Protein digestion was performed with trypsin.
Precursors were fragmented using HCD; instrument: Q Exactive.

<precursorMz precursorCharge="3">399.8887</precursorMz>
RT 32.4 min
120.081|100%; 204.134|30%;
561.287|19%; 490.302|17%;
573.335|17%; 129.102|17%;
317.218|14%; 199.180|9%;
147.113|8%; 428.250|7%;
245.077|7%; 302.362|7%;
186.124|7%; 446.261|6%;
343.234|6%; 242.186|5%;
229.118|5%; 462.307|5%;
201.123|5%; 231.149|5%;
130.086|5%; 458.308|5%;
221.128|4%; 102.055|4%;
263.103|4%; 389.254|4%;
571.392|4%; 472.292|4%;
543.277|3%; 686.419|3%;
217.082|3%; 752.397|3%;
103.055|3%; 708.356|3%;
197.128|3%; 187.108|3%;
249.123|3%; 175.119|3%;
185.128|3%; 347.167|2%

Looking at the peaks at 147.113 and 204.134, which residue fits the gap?
The spacing of 57.021 matches glycine (G), whose residue mass is 57.021.

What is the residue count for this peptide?
Length: 10 residues.

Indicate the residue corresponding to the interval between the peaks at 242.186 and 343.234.
A difference of 101.048 is observed; it matches threonine (T), residue mass 101.048.

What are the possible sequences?
KLTFFDEIGK 99%

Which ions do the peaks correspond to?
y1: 147.113
y2: 204.134
y3: 317.218
y4: 446.261
y5: 561.287
y6: 708.356
b2: 242.186
b3: 343.234
b4: 490.302
b6: 752.397
y1-H2O: 129.102
y1-NH3: 130.086
y2-H2O: 186.124
y2-NH3: 187.108
y4-H2O: 428.250
y5-H2O: 543.277
b4-H2O: 472.292
a4: 462.307
internal DE-CO: 217.082
internal TF-CO: 221.128
internal DE: 245.077
internal TF: 249.123
internal FD: 263.103
immonium E: 102.055
immonium F: 120.081

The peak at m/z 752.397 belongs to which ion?
m/z 752.397 is b6: the first 6 residues (KLTFFD), charge 1+.

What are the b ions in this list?
b2, b3, b4 and b6.

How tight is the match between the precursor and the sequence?
Taking 399.8887 as the calculated m/z, the error equals +0.1 ppm.

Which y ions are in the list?
y1, y2, y3, y4, y5 and y6.